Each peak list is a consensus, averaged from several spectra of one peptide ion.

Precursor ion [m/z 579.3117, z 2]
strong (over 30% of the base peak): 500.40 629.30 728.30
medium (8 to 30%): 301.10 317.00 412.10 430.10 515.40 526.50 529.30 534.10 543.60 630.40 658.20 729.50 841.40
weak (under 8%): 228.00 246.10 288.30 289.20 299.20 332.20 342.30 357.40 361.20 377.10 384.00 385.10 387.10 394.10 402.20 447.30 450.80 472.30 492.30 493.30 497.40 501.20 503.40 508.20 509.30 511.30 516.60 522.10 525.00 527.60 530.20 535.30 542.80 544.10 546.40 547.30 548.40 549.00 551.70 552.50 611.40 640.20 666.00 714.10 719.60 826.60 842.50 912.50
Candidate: SSAAIVEPAGQK
Probability correct: 99%
Share of listed intensity explained: 56%
Bond coverage: 6 of 11
Protein match: RNA-binding protein rnp24 (rnp24, Q09100)
Residues: 354-365
Organism: Schizosaccharomyces pombe
Explained peaks: 228.00 -> b3-H2O+, 246.10 -> b3+, 299.20 -> b4-H2O+, 317.00 -> b4+, 332.20 -> y3+, 402.20 -> a5+, 412.10 -> b5-H2O+, 430.10 -> b5+, 500.40 -> y5+, 511.30 -> b6-H2O+, 529.30 -> b6+, 530.20 -> b6+ isotope, 629.30 -> y6+, 630.40 -> y6+ isotope, 640.20 -> b7-H2O+, 658.20 -> b7+, 728.30 -> y7+, 841.40 -> y8+, 842.50 -> y8+ isotope, 912.50 -> y9+

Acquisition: Sample from Schizosaccharomyces pombe. Note that fragmentation was by CID. Low-resolution MS/MS; allow 0.5 m/z on fragment masses.